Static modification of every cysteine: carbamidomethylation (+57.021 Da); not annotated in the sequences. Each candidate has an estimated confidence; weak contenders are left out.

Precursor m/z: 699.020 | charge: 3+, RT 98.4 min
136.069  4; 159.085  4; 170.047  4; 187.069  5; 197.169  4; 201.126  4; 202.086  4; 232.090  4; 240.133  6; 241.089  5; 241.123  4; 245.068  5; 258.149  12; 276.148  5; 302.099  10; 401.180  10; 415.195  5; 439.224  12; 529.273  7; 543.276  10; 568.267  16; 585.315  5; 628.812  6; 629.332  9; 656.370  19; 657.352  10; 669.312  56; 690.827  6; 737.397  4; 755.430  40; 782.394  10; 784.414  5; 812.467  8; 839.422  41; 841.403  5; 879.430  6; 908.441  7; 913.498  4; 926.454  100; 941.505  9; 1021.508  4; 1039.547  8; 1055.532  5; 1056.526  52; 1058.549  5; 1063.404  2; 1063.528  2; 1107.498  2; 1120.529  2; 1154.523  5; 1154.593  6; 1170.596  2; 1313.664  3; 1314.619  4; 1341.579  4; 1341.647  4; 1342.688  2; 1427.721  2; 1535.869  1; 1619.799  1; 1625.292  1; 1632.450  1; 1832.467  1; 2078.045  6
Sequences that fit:
1. KGVEEIVGEDLSGLTEYEK | high, 99%
PTMs: none
Molecular formula: C91H147N21O35
Backbone bonds with an ion: 13 of 18
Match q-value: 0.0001
Neutral mass: 2094.038 Da
Residues whose order the peaks leave open: K1-E4, Y17-K19
Ions assigned:
136.069  4 ?; 159.085  4 ?; 170.047  4 ?; 187.069  5 ?; 197.169  4 ?; 201.126  4 internal LS; 202.086  4 ?; 232.090  4 ?; 240.133  6 ?; 241.089  5 ?; 241.123  4 ?; 245.068  5 ?; 258.149  12 y2-H2O; 276.148  5 ?; 302.099  10 internal GED; 401.180  10 ?; 415.195  5 ?; 439.224  12 y3; 529.273  7 ?; 543.276  10 b5; 568.267  16 y4; 585.315  5 b11^2; 628.812  6 b12^2; 629.332  9 ?; 656.370  19 b6; 657.352  10 ?; 669.312  56 y5; 690.827  6 ?; 737.397  4 ?; 755.430  40 b7; 782.394  10 y6; 784.414  5 ?; 812.467  8 b8; 839.422  41 y7; 841.403  5 y15^2; 879.430  6 ?; 908.441  7 y8-H2O; 913.498  4 ?; 926.454  100 y8; 941.505  9 b9; 1021.508  4 y9-H2O; 1039.547  8 y9; 1055.532  5 ?; 1056.526  52 b10; 1058.549  5 ?; 1063.404  2 ?; 1063.528  2 ?; 1107.498  2 ?; 1120.529  2 ?; 1154.523  5 ?; 1154.593  6 ?; 1170.596  2 ?; 1313.664  3 b13; 1314.619  4 ?; 1341.579  4 ?; 1341.647  4 ?; 1342.688  2 ?; 1427.721  2 ?; 1535.869  1 ?; 1619.799  1 ?; 1625.292  1 ?; 1632.450  1 ?; 1832.467  1 ?; 2078.045  6 ?

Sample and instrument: Conditions of this sample: organism: Physcomitrella patens. The digest was prepared with trypsin. Acquired on TripleTOF 5600.